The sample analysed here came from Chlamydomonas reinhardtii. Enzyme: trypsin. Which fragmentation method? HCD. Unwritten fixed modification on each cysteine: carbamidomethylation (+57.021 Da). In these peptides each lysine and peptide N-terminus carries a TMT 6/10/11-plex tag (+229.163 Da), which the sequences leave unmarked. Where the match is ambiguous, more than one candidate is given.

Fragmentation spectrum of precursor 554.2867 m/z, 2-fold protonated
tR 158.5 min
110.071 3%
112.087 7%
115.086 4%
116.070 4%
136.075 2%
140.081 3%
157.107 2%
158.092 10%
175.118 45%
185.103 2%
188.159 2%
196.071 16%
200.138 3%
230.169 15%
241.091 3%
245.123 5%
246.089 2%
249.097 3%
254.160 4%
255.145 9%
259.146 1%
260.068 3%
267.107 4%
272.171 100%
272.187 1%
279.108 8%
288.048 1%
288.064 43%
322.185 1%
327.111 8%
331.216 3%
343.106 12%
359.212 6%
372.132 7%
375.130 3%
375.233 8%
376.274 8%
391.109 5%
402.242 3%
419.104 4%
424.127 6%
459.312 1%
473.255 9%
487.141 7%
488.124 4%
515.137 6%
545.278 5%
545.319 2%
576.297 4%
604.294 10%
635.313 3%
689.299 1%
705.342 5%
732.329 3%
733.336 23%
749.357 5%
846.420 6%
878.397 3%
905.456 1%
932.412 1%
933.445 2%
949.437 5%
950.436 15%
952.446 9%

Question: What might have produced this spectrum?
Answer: ENMELSR (confidence 0.99)

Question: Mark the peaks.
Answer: 175.12 (y1), 375.23 (y3), 635.31 (y5), 749.36 (y6), 359.21 (b1), 473.26 (b2), 604.29 (b3), 733.34 (b4), 846.42 (b5), 933.45 (b6), 157.11 (y1-H2O), 158.09 (y1-NH3), 245.12 (y2-NH3), 732.33 (y6-NH3), 331.22 (a1), 576.30 (a3), 705.34 (a4), 905.46 (a6), 545.28 (parent-H2O++), 375.13 (internal-NME), 112.09 (R-NH3 immonium), 230.17 (cleaved tag)